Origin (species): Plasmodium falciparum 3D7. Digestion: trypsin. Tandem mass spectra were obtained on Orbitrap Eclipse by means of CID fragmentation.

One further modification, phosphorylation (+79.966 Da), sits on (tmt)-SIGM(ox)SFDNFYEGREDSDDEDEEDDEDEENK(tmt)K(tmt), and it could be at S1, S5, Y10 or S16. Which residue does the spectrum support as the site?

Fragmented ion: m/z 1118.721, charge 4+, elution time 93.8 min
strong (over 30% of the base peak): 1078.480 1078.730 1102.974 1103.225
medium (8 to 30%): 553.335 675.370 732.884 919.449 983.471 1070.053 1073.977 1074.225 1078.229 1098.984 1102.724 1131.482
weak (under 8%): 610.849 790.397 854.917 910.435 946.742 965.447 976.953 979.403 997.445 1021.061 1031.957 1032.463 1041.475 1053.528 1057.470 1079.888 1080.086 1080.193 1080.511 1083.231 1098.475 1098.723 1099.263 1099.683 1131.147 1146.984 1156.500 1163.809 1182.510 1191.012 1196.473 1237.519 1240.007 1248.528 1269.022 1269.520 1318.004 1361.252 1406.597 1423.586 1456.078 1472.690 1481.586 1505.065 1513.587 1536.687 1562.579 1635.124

The modification is located at S16, i.e. (tmt)-SIGM(ox)SFDNFYEGREDS(ph)DDEDEEDDEDEENK(tmt)K(tmt). Placement on S16 fits b15++ at 997.445, y16++ at 1240.007 and b11 at 1536.687; placement on Y10 does not. Take b7 at 983.471, b15++ at 997.445 and b11 at 1536.687: this evidence fits S16 and not S5. Compatible with b7 at 983.471, b15++ at 997.445 and b11 at 1536.687: S16. Not compatible: S1.

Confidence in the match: 99%
Assigned peaks: y5++ 553.335; y6++ 610.849; y7++ 675.370; y8++ 732.884; y9++ 790.397; y10++ 854.917; y11-H2O++ 910.435; y12++ 976.953; y20+++ 979.403; b7 983.471; b15++ 997.445; b16-H3PO4++ 1031.957; y13-H2O++ 1032.463; y13++ 1041.475; y14++ 1098.984; prec-CH4SO++++ 1102.724; prec-CH4SO++++ isotope 1102.974; prec-CH4SO++++ 2nd isotope 1103.225; b18-H3PO4++ 1146.984; y15++ 1156.500; y24+++ 1163.809; y16-H3PO4++ 1191.012; y16++ 1240.007; y17-H3PO4++ 1248.528; b20-H3PO4++ 1269.022; b20-H3PO4++ isotope 1269.520; b20++ 1318.004; b11-CH4SO 1472.690; b11 1536.687; b26-H3PO4++ 1635.124